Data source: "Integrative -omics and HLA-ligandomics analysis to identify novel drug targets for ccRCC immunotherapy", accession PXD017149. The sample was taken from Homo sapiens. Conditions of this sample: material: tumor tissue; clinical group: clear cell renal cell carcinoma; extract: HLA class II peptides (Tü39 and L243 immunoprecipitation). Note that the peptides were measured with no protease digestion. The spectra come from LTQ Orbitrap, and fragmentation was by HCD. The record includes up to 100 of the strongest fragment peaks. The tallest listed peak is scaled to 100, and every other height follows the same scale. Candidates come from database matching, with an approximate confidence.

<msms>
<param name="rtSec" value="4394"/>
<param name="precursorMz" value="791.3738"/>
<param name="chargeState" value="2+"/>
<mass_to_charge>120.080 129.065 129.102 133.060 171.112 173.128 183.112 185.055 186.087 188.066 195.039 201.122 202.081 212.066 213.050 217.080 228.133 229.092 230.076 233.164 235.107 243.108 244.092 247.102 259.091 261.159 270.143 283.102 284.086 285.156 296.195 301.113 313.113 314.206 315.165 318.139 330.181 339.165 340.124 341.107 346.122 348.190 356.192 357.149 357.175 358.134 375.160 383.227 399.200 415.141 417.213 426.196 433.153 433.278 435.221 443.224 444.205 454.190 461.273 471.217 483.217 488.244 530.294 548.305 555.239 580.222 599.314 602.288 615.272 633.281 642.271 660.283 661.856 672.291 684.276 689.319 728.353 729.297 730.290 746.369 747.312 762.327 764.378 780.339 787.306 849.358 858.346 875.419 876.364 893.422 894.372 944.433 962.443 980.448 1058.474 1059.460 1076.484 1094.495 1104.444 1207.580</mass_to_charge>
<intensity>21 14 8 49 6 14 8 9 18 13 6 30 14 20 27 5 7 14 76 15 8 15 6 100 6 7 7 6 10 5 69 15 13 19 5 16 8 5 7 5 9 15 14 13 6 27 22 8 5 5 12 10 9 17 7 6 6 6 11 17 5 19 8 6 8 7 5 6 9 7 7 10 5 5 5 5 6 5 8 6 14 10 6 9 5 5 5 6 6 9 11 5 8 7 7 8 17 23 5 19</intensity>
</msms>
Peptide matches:
* LSLFSSEESNLGANN (very strong, 99%)
Formula: C66H104N18O27 | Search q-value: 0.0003 | From protein: Vitronectin (VTN, P04004) | Protein positions: 402-416 | Organism: Homo sapiens | Order not fixed by the main ion series: L1-S2, S6-E7
Peak labels: imm(F) = 120.080; int. GA = 129.065; y1 = 133.060; int. LG = 171.112; a2 = 173.128; b2-H2O = 183.112; int. AN = 186.087; b2 = 201.122; int. SN = 202.081; int. SE = 217.080; int. NL = 228.133; y2-H2O = 229.092; y2-NH3 = 230.076; int. LF-CO = 233.164; int. FS = 235.107; int. GAN = 243.108; y2 = 247.102; int. EE = 259.091; int. LF = 261.159; int. NLG = 285.156; b3-H2O = 296.195; y3-NH3 = 301.113; b3 = 314.206; int. SNL = 315.165; y3 = 318.139; int. SLF-H2O = 330.181; int. SEE = 346.122; int. SLF = 348.190; int. NLGA = 356.192; y4-H2O = 357.149; y4-NH3 = 358.134; y4 = 375.160; int. SSEE = 433.153; a4 = 433.278; int. SLFS = 435.221; int. ESNL = 444.205; b4 = 461.273; y5-NH3 = 471.217; y5 = 488.244; b5-H2O = 530.294; b5 = 548.305; y6 = 602.288; y7-NH3 = 672.291; y7 = 689.319; b7-H2O = 746.369; b7 = 764.378; b8 = 893.422; b9-H2O = 962.443; b9 = 980.448; b10-H2O = 1076.484; b10 = 1094.495; y11-NH3 = 1104.444; b11 = 1207.580